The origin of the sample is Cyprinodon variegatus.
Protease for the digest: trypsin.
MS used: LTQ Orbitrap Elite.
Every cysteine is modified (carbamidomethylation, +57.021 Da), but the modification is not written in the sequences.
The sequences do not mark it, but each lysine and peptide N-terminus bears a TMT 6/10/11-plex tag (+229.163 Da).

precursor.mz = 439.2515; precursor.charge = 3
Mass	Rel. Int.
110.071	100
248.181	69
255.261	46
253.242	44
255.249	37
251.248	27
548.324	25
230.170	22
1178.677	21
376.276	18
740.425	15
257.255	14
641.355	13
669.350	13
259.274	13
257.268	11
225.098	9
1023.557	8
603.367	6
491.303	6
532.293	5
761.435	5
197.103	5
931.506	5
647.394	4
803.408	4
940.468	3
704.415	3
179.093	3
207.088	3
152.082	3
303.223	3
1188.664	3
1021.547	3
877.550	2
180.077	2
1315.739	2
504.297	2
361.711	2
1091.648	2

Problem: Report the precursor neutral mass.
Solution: The m/z less the proton mass (1.00728), all multiplied by 3, is 1314.733 Da.

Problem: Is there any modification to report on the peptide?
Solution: No, none.

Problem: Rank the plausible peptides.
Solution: HSTGGVGDK
Estimated confidence: almost certain
Also possible: none found

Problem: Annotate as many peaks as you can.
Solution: 110.071 imm H, 548.324 y3, 230.170 cleaved tag, 376.276 y1, 641.355 a5, 669.350 b5, 491.303 y2, 761.435 y6, 931.506 y8-18, 647.394 y4, 940.468 b8, 704.415 y5, 1315.739 parent

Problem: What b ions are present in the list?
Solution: b5 and b8.

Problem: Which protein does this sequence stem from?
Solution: Thymidine phosphorylase (A0A3Q2EFP3), residues 84 to 92.

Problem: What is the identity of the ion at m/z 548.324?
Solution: The ion at m/z 548.324 is y3, corresponding to the last 3 residues (GDK), charge 1+.